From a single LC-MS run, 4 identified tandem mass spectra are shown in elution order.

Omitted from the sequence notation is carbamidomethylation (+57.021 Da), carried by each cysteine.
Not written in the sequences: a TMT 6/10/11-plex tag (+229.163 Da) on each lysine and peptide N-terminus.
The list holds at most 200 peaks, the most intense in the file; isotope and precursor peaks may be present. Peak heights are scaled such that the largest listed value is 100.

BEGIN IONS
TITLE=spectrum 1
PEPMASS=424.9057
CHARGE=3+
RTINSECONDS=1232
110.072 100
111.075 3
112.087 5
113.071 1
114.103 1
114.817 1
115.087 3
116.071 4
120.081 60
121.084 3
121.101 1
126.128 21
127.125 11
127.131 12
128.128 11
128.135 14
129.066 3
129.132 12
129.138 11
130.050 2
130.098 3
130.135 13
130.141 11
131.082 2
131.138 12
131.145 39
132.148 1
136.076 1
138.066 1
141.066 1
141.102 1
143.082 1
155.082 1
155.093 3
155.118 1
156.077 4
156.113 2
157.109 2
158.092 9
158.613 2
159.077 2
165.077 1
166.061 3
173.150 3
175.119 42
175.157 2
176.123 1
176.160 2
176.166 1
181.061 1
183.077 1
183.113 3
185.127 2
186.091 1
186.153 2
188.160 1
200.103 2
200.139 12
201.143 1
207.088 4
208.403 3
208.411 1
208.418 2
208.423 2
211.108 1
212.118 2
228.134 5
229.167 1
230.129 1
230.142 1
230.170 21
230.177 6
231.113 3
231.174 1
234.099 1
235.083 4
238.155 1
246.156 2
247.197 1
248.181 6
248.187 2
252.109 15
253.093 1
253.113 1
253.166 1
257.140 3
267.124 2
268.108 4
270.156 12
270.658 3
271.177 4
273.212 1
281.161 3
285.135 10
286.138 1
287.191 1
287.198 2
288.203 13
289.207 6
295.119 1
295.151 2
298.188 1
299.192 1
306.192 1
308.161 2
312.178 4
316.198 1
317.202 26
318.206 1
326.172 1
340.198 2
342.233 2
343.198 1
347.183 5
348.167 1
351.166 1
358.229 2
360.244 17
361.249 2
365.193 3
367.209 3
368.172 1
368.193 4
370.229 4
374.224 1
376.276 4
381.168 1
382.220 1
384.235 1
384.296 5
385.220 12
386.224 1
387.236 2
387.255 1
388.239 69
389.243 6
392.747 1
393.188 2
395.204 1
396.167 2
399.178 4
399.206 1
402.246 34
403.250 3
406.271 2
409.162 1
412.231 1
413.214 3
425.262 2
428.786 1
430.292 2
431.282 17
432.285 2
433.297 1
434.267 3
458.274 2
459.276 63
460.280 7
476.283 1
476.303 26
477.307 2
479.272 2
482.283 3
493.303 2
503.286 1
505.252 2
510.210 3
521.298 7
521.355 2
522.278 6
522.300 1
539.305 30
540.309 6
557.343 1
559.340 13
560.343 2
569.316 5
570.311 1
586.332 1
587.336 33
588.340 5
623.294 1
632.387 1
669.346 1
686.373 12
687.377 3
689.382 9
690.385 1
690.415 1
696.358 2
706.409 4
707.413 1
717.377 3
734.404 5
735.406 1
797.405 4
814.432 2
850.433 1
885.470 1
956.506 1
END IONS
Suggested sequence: SAAQFHNLR - very strong
What each peak is:
ion	m/z
y1	175.119
y2	288.203
y3	402.246
y4	539.305
y4^2+	270.156
y5	686.373
y6	814.432
y7	885.470
y8	956.506
b1	317.202
b2	388.239
b3	459.276
b4	587.336
b5	734.404
y1-H2O	157.109
y1-NH3	158.092
y2-NH3	271.177
y3-H2O	384.235
y3-NH3	385.220
y4-H2O	521.298
y4-NH3	522.278
y5-NH3	669.346
y6-NH3	797.405
y6-NH3^2+	399.206
b2-H2O	370.229
b4-NH3	570.311
b5-NH3	717.377
a2	360.244
a3	431.282
a4	559.340
a5	706.409
int. AA-CO	115.087
int. AA	143.082
int. AQ	200.103
int. NL-CO	200.139
int. NL	228.134
int. HN	252.109
int. FH-CO	257.140
int. FH	285.135
int. HNL	365.193
int. FHN	399.178
imm(H)	110.072
imm(R-NH3)	112.087
imm(F)	120.081
tag ion	230.170
reporter	126.128
reporter	127.125
reporter	127.131
reporter	128.128
reporter	128.135
reporter	129.132
reporter	129.138
reporter	130.135
reporter	130.141
reporter	131.138
reporter	131.145
imm(H) M+1	111.075
imm(F) M+1	121.084
reporter M+1	132.148
y1 M+1	176.123
int. NL-CO M+1	201.143
tag ion M+1	231.174
int. HN M+1	253.113
y4^2+ M+1	270.658
int. FH M+1	286.138
y2 M+1	289.207
b1 M+1	318.206
a2 M+1	361.249
y3-NH3 M+1	386.224
b2 M+1	389.243
y3 M+1	403.250
a3 M+1	432.285
b3 M+1	460.280
y4-H2O M+1	522.300
y4 M+1	540.309
a4 M+1	560.343
b4 M+1	588.340
y5 M+1	687.377
a5 M+1	707.413
b5 M+1	735.406

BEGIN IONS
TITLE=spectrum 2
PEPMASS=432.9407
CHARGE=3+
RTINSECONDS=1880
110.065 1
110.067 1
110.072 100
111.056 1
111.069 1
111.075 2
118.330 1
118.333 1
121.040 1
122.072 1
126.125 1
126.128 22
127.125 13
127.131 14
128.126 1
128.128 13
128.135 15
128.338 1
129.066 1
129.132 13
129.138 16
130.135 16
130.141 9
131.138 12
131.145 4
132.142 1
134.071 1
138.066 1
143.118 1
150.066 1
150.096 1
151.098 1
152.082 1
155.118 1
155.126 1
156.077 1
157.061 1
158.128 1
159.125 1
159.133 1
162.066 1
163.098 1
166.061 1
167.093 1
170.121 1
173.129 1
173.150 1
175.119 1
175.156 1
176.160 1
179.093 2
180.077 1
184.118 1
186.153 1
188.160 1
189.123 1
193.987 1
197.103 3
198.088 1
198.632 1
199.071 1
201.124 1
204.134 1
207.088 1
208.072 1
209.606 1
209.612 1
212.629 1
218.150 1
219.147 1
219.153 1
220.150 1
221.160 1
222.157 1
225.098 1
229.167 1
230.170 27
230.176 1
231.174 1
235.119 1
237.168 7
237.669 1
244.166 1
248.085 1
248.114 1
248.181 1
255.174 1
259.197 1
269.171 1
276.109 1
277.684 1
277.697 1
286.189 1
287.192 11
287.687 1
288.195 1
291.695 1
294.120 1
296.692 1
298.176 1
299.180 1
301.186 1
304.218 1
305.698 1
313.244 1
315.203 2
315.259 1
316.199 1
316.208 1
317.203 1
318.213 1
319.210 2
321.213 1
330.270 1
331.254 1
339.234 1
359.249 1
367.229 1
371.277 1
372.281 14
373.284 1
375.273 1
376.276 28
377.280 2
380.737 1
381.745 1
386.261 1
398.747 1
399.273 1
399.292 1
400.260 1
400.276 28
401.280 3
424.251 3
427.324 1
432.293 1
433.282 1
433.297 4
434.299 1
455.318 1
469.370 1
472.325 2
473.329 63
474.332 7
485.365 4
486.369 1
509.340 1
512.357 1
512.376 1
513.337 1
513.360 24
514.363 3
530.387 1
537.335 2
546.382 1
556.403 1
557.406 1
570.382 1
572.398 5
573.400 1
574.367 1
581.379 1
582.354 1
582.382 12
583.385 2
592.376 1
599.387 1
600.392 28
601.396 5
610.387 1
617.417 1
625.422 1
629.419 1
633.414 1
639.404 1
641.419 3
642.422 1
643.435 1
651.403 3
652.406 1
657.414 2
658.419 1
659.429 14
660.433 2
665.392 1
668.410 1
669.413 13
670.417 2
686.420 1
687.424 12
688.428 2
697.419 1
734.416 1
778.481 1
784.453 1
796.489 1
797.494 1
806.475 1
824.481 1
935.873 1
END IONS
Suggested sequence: GILSSHPK - very strong
What each peak is:
ion	m/z
y1	376.276
y2	473.329
y2^2+	237.168
y3	610.387
y3^2+	305.698
y4	697.419
y5	784.453
b1	287.192
b2	400.276
b3	513.360
b4	600.392
b5	687.424
b6	824.481
y1-NH3	359.249
y2-H2O	455.318
y3-H2O	592.376
b4-H2O	582.382
b5-H2O	669.413
b6-H2O	806.475
a1	259.197
a2	372.281
a3	485.365
a4	572.398
a5	659.429
a6	796.489
int. LS-CO	173.129
int. SH-CO	197.103
int. LS	201.124
int. SH-H2O	207.088
int. SH	225.098
int. HP	235.119
imm(H)	110.072
tag ion	230.170
reporter	126.125
reporter	126.128
reporter	127.125
reporter	127.131
reporter	128.126
reporter	128.128
reporter	128.135
reporter	129.132
reporter	129.138
reporter	130.135
reporter	130.141
reporter	131.138
reporter	131.145
imm(H) M+1	111.075
reporter M+1	132.142
tag ion M+1	231.174
y2^2+ M+1	237.669
b1 M+1	288.195
a2 M+1	373.284
y1 M+1	377.280
b2 M+1	401.280
y2 M+1	474.332
a3 M+1	486.369
b3 M+1	514.363
a4 M+1	573.400
b4-H2O M+1	583.385
b4 M+1	601.396
a5 M+1	660.433
b5-H2O M+1	670.417
b5 M+1	688.428
a6 M+1	797.494

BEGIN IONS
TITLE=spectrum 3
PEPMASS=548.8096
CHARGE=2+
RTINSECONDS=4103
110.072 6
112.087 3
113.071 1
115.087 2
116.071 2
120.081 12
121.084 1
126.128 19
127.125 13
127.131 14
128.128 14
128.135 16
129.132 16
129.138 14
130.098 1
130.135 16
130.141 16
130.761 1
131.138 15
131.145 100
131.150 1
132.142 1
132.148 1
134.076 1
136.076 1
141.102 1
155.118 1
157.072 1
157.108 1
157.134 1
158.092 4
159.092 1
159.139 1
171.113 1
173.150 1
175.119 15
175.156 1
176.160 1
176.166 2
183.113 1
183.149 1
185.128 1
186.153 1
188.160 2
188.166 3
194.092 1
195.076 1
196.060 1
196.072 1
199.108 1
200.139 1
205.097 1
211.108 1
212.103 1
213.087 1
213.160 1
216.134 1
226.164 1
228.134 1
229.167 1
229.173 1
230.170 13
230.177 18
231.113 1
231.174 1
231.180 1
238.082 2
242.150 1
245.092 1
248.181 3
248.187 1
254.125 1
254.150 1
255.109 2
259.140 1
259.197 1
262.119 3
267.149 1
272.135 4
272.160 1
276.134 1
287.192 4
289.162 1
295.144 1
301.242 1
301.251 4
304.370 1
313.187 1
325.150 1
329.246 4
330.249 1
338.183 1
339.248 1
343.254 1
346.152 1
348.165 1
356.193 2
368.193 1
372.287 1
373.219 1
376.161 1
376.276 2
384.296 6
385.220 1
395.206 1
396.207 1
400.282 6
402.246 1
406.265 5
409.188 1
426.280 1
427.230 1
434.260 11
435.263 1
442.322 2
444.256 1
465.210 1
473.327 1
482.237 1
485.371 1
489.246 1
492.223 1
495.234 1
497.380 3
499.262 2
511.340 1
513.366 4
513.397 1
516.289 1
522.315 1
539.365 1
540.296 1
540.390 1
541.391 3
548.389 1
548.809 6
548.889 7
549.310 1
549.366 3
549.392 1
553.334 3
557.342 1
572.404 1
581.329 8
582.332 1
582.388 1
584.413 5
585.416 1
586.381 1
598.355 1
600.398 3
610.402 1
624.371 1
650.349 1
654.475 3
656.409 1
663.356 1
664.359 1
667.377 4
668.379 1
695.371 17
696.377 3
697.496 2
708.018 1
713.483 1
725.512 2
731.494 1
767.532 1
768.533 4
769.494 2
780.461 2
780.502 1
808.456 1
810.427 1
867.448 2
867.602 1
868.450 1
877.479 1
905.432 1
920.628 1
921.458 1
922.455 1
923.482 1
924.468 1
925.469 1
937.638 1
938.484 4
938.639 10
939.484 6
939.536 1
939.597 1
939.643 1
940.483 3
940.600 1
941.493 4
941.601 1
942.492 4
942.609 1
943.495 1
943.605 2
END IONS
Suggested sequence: GFFNLNR - very strong
What each peak is:
ion	m/z
y1	175.119
y2	289.162
y3	402.246
y4	516.289
y5	663.356
y6	810.427
b1	287.192
b2	434.260
b3	581.329
b4	695.371
b5	808.456
y1-H2O	157.108
y1-NH3	158.092
y2-NH3	272.135
y3-NH3	385.220
y4-NH3	499.262
a1	259.197
a2	406.265
a3	553.334
a4	667.377
a5	780.461
parent-NH3^2+	540.296
parent^2+	548.809
int. FFN	409.188
int. FNLN	489.246
imm(R-NH3)	112.087
imm(F)	120.081
tag ion	230.170
reporter	126.128
reporter	127.125
reporter	127.131
reporter	128.128
reporter	128.135
reporter	129.132
reporter	129.138
reporter	130.135
reporter	130.141
reporter	131.138
reporter	131.145
reporter	131.150
imm(F) M+1	121.084
reporter M+1	132.142
reporter M+1	132.148
tag ion M+1	231.174
b2 M+1	435.263
parent^2+ M+1	549.310
b3 M+1	582.332
y5 M+1	664.359
a4 M+1	668.379
b4 M+1	696.377

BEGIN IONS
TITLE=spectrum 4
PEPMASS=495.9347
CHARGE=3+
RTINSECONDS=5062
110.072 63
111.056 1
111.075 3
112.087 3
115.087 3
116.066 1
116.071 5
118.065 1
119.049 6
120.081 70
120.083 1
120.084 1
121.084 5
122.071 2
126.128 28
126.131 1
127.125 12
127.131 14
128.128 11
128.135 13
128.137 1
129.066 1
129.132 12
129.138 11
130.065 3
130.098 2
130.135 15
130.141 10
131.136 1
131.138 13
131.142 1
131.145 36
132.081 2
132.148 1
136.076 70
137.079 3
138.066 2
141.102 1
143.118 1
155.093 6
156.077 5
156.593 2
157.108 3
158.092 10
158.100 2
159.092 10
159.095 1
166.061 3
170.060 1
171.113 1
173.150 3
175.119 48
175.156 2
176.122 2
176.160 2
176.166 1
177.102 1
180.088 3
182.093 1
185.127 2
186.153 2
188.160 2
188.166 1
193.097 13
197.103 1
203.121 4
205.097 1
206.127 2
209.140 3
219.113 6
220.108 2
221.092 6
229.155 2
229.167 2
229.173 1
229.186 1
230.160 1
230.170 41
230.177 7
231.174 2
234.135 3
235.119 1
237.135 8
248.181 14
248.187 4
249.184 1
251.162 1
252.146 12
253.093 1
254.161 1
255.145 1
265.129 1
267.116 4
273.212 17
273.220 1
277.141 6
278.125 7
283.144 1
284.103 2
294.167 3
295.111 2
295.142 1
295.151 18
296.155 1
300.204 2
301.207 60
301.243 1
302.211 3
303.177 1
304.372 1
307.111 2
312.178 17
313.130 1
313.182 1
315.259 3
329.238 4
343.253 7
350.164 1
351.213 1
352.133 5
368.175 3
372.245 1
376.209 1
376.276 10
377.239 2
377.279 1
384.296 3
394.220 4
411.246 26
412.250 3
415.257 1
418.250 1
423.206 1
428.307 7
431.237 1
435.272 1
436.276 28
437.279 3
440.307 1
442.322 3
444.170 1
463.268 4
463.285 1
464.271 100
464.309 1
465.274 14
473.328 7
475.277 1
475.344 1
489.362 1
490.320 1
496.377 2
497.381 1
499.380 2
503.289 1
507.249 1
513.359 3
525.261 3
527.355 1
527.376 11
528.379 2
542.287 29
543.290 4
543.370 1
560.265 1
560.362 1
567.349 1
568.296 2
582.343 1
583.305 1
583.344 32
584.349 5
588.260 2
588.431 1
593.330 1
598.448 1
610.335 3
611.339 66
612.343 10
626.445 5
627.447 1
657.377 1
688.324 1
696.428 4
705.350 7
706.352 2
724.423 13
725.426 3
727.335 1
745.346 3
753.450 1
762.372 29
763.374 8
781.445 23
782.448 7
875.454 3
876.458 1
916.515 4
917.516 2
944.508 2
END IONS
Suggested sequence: AYFLGYMVHR - very strong
What each peak is:
ion	m/z
y1	175.119
y2	312.178
y2^2+	156.593
y3	411.246
y3^2+	206.127
y4	542.287
y5	705.350
y6	762.372
y7	875.454
b1	301.207
b2	464.271
b3	611.339
b4	724.423
b5	781.445
b6	944.508
y1-H2O	157.108
y1-NH3	158.092
y2-H2O	294.167
y2-NH3	295.151
y3-NH3	394.220
y4-NH3	525.261
y5-NH3	688.324
y6-NH3	745.346
b3-H2O	593.330
a1	273.212
a2	436.276
a3	583.344
a4	696.428
a5	753.450
a6	916.515
int. LG-CO	143.118
int. LG	171.113
int. GY-CO	193.097
int. VH-CO	209.140
int. GY	221.092
int. VH	237.135
int. YM-CO	267.116
int. YM	295.111
int. GYM	352.133
int. MVH	368.175
imm(H)	110.072
imm(R-NH3)	112.087
imm(F)	120.081
imm(Y)	136.076
tag ion	230.170
reporter	126.128
reporter	126.131
reporter	127.125
reporter	127.131
reporter	128.128
reporter	128.135
reporter	128.137
reporter	129.132
reporter	129.138
reporter	130.135
reporter	130.141
reporter	131.136
reporter	131.138
reporter	131.142
reporter	131.145
imm(H) M+1	111.075
imm(F) M+1	121.084
reporter M+1	132.148
imm(Y) M+1	137.079
y1-NH3 M+1	159.095
y1 M+1	176.122
tag ion M+1	231.174
y2-NH3 M+1	296.155
b1 M+1	302.211
y2 M+1	313.182
y3 M+1	412.250
a2 M+1	437.279
b2 M+1	465.274
y4 M+1	543.290
a3 M+1	584.349
b3 M+1	612.343
y5 M+1	706.352
b4 M+1	725.426
y6 M+1	763.374
b5 M+1	782.448
y7 M+1	876.458
a6 M+1	917.516

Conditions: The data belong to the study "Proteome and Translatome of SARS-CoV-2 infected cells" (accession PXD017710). This one is from Homo sapiens. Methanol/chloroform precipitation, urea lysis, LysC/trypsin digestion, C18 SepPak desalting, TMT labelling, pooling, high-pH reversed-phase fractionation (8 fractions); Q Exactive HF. Experimental condition: run type: fraction series; material: cells; fraction: 8. Proteins were digested with trypsin. MS/MS on Q Exactive HF, fragmentation by HCD.